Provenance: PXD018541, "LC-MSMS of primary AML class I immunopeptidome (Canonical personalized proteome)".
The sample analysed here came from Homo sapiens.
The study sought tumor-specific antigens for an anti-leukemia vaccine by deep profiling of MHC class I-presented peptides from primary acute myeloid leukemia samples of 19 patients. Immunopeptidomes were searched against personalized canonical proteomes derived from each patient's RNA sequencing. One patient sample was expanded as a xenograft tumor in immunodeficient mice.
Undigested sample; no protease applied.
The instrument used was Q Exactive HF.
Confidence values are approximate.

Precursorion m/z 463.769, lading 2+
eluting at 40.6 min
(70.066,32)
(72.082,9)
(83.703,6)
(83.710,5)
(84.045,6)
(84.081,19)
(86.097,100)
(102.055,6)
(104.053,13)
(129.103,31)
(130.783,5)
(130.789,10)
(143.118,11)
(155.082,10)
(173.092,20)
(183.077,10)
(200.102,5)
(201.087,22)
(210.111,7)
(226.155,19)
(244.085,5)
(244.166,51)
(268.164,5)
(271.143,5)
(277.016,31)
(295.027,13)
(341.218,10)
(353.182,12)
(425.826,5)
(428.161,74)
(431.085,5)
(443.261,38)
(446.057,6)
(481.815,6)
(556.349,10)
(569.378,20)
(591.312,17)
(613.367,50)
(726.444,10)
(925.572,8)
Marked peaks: 70.066 (imm P) | 84.045 (imm E-H2O) | 84.081 (imm K-NH3) | 86.097 (imm L/I) | 102.055 (a1) | 129.103 (y1-H2O) | 173.092 (a2) | 183.077 (b2-H2O) | 200.102 (int. AQ) | 201.087 (b2) | 226.155 (y2-H2O) | 244.166 (y2) | 353.182 (b4-H2O) | 443.261 (y4) | 556.349 (y5) | 613.367 (y6) | 726.444 (y7)
Sequence: EALGIAQPK 99%
Modifications: none
Elemental formula: C41H71N11O13
Matched intensity: 61%
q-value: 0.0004
Protein match: 26S proteasome regulatory subunit 8 (PSMC5, P62195)
Species: Homo sapiens
Observed mass: 925.523 Da